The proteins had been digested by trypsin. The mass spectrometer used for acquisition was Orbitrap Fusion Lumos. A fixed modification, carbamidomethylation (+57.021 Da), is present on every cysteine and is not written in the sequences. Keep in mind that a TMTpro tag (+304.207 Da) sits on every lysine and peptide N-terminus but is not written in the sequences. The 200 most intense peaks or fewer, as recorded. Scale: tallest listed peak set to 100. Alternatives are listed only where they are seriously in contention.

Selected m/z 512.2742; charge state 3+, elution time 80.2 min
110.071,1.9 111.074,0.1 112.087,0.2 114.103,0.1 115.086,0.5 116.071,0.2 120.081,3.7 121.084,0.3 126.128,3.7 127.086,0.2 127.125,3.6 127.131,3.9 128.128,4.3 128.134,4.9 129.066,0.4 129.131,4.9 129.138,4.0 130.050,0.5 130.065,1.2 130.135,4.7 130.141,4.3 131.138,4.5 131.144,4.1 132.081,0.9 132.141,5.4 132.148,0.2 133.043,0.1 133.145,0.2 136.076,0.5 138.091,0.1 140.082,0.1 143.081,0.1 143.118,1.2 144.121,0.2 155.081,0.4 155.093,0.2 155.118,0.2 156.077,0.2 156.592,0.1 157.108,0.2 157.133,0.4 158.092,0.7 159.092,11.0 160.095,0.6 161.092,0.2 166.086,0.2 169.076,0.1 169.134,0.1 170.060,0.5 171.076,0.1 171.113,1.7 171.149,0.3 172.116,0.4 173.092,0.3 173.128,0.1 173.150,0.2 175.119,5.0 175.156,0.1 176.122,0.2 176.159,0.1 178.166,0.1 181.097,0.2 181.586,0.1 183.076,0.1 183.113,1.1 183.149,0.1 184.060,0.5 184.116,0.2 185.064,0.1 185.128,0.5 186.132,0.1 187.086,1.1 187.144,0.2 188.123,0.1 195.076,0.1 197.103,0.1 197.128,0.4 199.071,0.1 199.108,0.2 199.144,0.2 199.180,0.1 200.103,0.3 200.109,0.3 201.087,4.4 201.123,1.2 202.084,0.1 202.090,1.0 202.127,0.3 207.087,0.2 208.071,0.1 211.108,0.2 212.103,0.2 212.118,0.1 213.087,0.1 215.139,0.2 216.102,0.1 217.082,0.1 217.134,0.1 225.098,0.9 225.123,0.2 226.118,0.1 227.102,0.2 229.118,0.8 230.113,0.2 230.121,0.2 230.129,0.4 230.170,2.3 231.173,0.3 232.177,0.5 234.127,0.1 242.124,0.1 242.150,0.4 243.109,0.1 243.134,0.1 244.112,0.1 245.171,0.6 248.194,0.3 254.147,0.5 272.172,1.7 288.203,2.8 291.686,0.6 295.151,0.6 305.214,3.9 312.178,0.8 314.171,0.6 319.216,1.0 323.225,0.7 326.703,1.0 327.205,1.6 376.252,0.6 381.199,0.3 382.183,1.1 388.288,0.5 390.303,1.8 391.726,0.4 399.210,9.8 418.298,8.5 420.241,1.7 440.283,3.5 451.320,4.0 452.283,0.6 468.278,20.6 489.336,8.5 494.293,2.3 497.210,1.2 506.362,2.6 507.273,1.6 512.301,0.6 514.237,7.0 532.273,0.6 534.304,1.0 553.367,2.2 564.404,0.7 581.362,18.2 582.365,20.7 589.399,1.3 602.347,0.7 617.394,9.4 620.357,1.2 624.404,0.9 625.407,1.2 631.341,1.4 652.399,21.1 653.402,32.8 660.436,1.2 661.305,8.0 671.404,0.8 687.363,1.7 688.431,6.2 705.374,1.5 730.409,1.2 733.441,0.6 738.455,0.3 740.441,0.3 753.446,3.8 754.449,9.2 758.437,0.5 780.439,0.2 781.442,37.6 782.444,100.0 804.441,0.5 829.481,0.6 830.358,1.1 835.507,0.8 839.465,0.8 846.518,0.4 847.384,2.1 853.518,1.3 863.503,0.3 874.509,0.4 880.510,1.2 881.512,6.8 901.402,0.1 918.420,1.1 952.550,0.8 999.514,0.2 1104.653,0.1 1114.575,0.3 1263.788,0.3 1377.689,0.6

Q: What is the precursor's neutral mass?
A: With 1.00728 as the proton mass, (m/z − 1.00728) × 3 = 1533.801 Da.

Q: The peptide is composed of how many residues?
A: Residues: 10.

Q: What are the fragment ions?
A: 110.071: Imm-H | 111.074: Imm-H isotope | 112.087: Imm-R-NH3 | 120.081: Imm-F | 121.084: Imm-F isotope | 126.128: reporter ion | 127.125: reporter ion | 127.131: reporter ion | 128.128: reporter ion | 128.134: reporter ion | 129.131: reporter ion | 129.138: reporter ion | 130.135: reporter ion | 130.141: reporter ion | 131.138: reporter ion | 131.144: reporter ion | 132.141: reporter ion | 132.148: reporter ion | 133.145: reporter ion | 156.592: y2 2+ | 157.108: y1-H2O | 158.092: y1-NH3 | 159.092: Imm-W | 160.095: Imm-W isotope | 175.119: y1 | 176.122: y1 isotope | 200.109: y3 2+ | 295.151: y2-NH3 | 305.214: whole tag | 312.178: y2 | 381.199: y3-H2O | 382.183: y3-NH3 | 390.303: a1 | 399.210: y3 | 418.298: b1 | 489.336: b2 | 497.210: y4-NH3 | 514.237: y4 | 589.399: a3 | 617.394: b3 | 660.436: a4 | 661.305: y5 | 671.404: b4-NH3 | 688.431: b4 | 830.358: y6-NH3 | 846.518: a5 | 847.384: y6 | 874.509: b5 | 901.402: y7-NH3 | 918.420: y7

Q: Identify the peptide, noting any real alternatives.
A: {"LAQAWFN[+0.9840]SHR": 0.99}

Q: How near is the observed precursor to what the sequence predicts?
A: With a calculated m/z of 512.2744, the error comes to -0.3 ppm.

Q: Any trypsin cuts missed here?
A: There are none.

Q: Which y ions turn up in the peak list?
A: y1, y2, y3, y4, y5, y6 and y7.

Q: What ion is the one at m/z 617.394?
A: m/z 617.394 is identified as b3, representing the first 3 residues (LAQ), charge 1+.